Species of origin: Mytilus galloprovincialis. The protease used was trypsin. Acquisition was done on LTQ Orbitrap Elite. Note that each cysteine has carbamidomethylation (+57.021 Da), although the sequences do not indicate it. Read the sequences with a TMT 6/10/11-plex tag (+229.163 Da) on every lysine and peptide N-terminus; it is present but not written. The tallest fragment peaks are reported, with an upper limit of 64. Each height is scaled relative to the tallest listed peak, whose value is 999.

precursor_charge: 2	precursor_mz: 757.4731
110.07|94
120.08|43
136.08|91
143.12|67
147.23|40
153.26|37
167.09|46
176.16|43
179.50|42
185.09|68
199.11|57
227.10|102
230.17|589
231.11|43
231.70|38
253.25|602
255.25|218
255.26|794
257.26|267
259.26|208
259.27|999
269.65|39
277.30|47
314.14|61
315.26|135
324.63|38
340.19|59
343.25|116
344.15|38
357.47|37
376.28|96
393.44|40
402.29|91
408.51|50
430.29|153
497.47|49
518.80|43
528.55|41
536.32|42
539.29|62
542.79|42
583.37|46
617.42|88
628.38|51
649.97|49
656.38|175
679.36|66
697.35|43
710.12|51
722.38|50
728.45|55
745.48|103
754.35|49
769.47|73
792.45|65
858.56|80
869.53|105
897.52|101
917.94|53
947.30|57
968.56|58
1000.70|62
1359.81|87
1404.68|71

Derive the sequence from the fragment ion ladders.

Precursor: m/z 757.4731; charge: 2+; neutral mass: 1512.932 Da.

y series, reading in from the C-terminus, initial value water plus a proton (19.018):
y1 376.28: +357.26 = K(+229.16)
y? 617.42: +241.14 = a gap (could be L/I + Q, in either order)
y? 745.48: +128.06 = Q
y? 858.56: +113.08 = L/I
Remaining mass between the last y ion and MH+: 655.38 = a gap of unknown composition

b ions, from the N-terminus, starting at a proton (1.007):
b1 343.25: +342.24 = L/I with the terminal +229.16
b2 430.29: +87.04 = S
b4 656.38: +226.09 = a gap (could be E + P, in either order)
b5 769.47: +113.09 = L/I
b6 897.52: +128.05 = Q
b7 968.56: +71.04 = A
The last b ion falls 527.37 short of MH+ minus water, which corresponds to a gap of unknown composition

Between the cleavages of b 968.56 and y 376.28, by the precursor mass: 170.11 = a gap (could be A + V, or G + L/I, in either order)

So far the sequence reads LS(226.09 Da)LQA(170.11 Da)K, with masses in place of the unread parts. L stands for leucine or isoleucine, which have the same mass.

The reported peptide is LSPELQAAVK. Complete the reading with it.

226.09 Da is PE, whose residues add up to 226.095.
170.11 Da is AV, whose residues add up to 170.106.
The whole peptide comes to 1512.928 Da, against 1512.932 measured.

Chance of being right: 99%
Ion assignments: cleaved tag at 230.17, b4+ at 656.38, b2+ at 430.29, a1+ at 315.26, b1+ at 343.25, a6+ at 869.53, y5+ at 745.48, b6+ at 897.52, y1+ at 376.28, a2+ at 402.29, y4+ at 617.42, y6+ at 858.56, b5+ at 769.47, b7+ at 968.56, y5-NH3+ at 728.45, a4+ at 628.38